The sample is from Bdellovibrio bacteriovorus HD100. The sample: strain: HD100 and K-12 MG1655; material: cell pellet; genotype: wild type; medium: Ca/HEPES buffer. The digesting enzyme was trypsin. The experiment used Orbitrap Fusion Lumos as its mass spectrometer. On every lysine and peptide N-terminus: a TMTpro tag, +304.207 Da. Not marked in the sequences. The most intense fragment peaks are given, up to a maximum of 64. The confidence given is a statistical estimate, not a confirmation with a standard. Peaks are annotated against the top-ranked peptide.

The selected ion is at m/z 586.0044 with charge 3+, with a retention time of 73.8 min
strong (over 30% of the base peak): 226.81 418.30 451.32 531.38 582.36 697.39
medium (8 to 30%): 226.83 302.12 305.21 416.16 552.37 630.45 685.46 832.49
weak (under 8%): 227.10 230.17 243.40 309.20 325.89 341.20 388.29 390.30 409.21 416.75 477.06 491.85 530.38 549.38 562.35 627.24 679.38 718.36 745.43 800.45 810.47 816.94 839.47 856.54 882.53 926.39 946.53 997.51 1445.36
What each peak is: b2 (531.38) | b1 (418.30) | y1 (451.32) | y3 (697.39) | y2 (582.36) | b4 (685.46) | int. PGM(+15.99) (302.12) | int. PGM(+15.99)N (416.16) | b5 (832.49) | tag ion (305.21) | a1 (390.30) | b6 (946.53) | y4 (810.47) | y3-H2O (679.38) | y8(3+) (409.21) | b6-CH4SO (882.53)
Best candidate: ILPGM(+15.99)NLDMK
Probability: 99%
Other possibilities: none close
Modifications: oxidation on M5
Monoisotopic mass: 1754.9920 Da
Backbone bonds with an ion: 8 of 9
Neutral mass: 1754.991 Da
Order taken from the database: P3-G4